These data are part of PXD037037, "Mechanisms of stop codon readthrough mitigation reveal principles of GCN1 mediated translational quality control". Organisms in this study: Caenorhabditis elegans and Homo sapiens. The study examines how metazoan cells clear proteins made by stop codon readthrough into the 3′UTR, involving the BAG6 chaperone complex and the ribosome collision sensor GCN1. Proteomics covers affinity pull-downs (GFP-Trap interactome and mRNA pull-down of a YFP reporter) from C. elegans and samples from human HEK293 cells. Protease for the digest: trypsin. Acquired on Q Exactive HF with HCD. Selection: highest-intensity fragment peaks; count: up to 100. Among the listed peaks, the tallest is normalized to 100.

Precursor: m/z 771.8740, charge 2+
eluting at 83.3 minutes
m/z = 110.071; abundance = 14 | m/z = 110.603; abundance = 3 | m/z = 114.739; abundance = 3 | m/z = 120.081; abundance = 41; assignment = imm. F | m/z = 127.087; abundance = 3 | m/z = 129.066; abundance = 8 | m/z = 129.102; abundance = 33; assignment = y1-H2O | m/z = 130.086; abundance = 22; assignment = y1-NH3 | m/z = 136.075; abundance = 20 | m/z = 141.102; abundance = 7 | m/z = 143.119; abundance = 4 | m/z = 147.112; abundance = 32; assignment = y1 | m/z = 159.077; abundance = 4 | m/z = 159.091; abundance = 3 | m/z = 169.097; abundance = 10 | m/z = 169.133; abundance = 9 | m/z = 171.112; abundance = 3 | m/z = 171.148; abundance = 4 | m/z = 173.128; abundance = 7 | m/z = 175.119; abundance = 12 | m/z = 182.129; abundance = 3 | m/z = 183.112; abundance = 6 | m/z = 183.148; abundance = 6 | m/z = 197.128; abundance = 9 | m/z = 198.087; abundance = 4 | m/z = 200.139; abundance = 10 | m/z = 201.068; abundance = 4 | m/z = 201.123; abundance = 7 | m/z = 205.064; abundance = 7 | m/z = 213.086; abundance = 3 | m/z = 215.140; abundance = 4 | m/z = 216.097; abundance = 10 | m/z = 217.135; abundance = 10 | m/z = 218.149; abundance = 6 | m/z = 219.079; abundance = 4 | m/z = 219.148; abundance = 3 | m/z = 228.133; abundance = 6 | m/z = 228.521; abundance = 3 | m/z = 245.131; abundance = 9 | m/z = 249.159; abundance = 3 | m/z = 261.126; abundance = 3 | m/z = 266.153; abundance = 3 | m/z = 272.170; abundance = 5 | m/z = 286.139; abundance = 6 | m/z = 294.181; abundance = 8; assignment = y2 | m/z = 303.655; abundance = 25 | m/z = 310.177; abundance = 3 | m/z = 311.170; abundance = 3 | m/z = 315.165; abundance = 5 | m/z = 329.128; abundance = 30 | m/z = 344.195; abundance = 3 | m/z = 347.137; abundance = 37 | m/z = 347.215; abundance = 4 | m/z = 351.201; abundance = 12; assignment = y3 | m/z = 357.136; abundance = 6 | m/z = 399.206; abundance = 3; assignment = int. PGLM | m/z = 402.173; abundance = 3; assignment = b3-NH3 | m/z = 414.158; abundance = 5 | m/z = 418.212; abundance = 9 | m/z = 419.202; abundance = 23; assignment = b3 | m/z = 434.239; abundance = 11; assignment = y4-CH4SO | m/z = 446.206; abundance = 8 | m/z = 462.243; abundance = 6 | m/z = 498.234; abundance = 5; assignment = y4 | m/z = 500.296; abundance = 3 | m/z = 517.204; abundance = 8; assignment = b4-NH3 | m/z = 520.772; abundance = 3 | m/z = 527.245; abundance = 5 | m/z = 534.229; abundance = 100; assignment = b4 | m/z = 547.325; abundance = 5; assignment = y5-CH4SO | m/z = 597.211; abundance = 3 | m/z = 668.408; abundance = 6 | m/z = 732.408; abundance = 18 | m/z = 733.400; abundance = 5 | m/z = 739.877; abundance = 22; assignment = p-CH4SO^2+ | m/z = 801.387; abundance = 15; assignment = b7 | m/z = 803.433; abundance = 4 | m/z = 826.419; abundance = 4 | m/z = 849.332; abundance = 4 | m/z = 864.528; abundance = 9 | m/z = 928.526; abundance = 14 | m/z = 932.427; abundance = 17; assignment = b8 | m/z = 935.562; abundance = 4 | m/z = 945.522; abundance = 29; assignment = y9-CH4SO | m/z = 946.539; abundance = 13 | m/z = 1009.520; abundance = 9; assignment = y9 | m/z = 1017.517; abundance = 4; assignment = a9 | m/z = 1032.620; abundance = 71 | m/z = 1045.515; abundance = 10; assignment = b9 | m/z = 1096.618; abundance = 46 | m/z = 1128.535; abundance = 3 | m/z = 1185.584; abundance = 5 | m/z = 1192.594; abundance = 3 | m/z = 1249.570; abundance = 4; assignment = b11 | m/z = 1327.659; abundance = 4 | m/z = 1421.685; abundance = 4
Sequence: RFDDPGLMLM(ox)GFK (0.99)
Explained intensity: 40% | Backbone bonds with an ion: 8 of 12 | Source protein: X-ray repair cross-complementing protein 6 (XRCC6, P12956)